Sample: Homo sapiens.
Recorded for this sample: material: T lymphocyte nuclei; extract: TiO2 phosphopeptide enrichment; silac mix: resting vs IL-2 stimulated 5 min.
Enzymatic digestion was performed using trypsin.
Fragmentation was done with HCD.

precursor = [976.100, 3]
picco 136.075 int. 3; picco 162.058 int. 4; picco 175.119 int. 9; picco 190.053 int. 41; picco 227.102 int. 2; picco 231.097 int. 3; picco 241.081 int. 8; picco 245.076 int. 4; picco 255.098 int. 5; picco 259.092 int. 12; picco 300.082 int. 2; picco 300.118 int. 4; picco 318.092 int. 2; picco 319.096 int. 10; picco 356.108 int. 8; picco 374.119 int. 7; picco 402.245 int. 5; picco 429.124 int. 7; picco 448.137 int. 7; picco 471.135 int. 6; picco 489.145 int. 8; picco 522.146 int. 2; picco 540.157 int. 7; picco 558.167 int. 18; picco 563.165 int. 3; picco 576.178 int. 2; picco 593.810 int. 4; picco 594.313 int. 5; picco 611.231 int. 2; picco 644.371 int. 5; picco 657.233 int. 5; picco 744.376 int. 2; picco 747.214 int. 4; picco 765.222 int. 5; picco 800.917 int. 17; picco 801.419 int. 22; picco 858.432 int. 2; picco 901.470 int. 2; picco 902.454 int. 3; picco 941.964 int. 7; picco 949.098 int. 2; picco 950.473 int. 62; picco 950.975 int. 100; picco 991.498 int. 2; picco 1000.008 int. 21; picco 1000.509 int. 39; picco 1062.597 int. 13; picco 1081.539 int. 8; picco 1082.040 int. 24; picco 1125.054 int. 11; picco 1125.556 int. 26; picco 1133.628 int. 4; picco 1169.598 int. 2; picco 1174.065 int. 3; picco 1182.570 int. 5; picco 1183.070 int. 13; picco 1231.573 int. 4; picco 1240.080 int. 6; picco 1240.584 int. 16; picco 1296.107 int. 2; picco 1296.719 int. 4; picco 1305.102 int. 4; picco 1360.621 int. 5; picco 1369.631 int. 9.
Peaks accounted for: y1 (175.119) | y3 (402.245) | y5 (644.371) | y7 (901.470) | y9(2+) (593.810) | y12(2+) (744.376) | y13(2+) (800.917) | y14(2+) (858.432) | y16(2+) (950.473) | y17(2+) (1000.008) | y18(2+) (1081.539) | y19(2+) (1125.054) | y20(2+) (1182.570) | y21(2+) (1240.080) | b1 (190.053) | b2 (319.096) | b3 (448.137) | b4 (563.165) | b6 (765.222) | y9-NH3 (1169.598) | y16-NH3(2+) (941.964) | y17-NH3(2+) (991.498) | y20-NH3(2+) (1174.065) | y21-NH3(2+) (1231.573) | y23-NH3(2+) (1360.621) | b2-CH4SO (255.098) | b6-H2O (747.214) | a1 (162.058) | DDS-H2O internal (300.082) | PSD internal (300.118) | DDS internal (318.092) | EED-H2O internal (356.108) | EED internal (374.119) | EEDD internal (489.145) | imm Y (136.075) | y9(2+) M+1 (594.313) | y13(2+) M+1 (801.419) | y16(2+) M+1 (950.975) | y17(2+) M+1 (1000.509) | y19(2+) M+1 (1125.556) | y20(2+) M+1 (1183.070) | y21(2+) M+1 (1240.584)
Candidate: [+42.0106]-M[+15.9949]EEDDSYVPSDLTAEERQELENIR
Chance of being right: 99%
Modified residues: acetylation on the N-terminus and oxidation on M1; Monoisotopic mass: 2925.2822 Da; Share of listed intensity explained: 78%; Backbone bonds with an ion: 16 of 23; From protein: Cytohesin-1 (CYTH1, Q15438); Protein positions: 1-24; Taxon: Homo sapiens; Precursor neutral mass: 2925.278 Da